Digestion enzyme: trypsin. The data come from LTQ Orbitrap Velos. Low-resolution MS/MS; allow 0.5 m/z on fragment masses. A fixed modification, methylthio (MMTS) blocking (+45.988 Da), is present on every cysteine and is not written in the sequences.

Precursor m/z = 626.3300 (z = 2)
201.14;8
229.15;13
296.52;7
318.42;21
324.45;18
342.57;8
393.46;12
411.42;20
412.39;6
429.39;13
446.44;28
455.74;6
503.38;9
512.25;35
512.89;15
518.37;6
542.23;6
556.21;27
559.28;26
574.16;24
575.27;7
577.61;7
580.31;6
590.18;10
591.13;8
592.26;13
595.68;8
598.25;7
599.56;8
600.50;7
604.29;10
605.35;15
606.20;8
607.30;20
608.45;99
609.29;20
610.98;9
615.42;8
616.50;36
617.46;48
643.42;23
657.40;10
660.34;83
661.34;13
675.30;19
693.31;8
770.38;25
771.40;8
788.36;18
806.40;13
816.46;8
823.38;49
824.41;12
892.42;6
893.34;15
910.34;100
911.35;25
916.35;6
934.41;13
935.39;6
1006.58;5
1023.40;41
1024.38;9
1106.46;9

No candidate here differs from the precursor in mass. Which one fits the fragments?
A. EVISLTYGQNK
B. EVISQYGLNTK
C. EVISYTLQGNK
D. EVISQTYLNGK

EVISYTLQGNK (C). For the b and y ions, the match counts are 14 for A, 9 for B, 17 for C and 11 for D.

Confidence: firm
Identified fragments:
m/z 446.44: y4
m/z 559.28: y5
m/z 660.34: y6
m/z 823.38: y7
m/z 910.34: y8
m/z 455.74: y8^2
m/z 1023.40: y9
m/z 512.25: y9^2
m/z 229.15: b2
m/z 429.39: b4
m/z 592.26: b5
m/z 693.31: b6
m/z 806.40: b7
m/z 934.41: b8
m/z 542.23: y5-NH3
m/z 892.42: y8-H2O
m/z 893.34: y8-NH3
m/z 1006.58: y9-NH3
m/z 574.16: b5-H2O
m/z 675.30: b6-H2O
m/z 788.36: b7-H2O
m/z 916.35: b8-H2O
m/z 201.14: a2
m/z 617.46: p-H2O^2
m/z 575.27: b5-H2O+i
m/z 661.34: y6+i
m/z 824.41: y7+i
m/z 911.35: y8+i
m/z 935.39: b8+i
m/z 1024.38: y9+i